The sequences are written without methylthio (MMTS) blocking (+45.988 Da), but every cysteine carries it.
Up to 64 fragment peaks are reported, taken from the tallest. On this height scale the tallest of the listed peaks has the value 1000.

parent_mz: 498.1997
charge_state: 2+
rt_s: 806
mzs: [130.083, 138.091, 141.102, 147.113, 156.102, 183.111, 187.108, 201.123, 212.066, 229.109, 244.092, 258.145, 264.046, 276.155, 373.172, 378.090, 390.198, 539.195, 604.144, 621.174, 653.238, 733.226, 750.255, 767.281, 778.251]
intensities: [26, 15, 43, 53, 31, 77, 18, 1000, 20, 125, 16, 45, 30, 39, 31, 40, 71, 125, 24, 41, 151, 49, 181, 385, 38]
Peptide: DLNNCNEK, 99%
Molecular formula: C37H62N12O16S2
Calculated mass: 994.3848 Da
Error: +0.0 ppm
Explained intensity: 81%
Residues the ladder does not order: D1-L2
Labelled peaks: a2 at 201.123, y6 at 767.281, y6-NH3 at 750.255, y5 at 653.238, y4 at 539.195, y3 at 390.198, y1 at 147.113, y2-H2O at 258.145, internal NNC at 378.090, y2 at 276.155, y3-NH3 at 373.172, internal NC at 264.046, internal NE at 244.092

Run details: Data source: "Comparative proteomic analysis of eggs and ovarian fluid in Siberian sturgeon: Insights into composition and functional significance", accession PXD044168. Organism(s): Acipenser baerii. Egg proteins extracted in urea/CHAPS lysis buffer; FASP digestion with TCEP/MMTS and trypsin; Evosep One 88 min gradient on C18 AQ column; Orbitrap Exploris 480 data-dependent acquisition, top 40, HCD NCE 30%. Peptides were generated by digestion with trypsin. The peptides were measured on Orbitrap Exploris 480.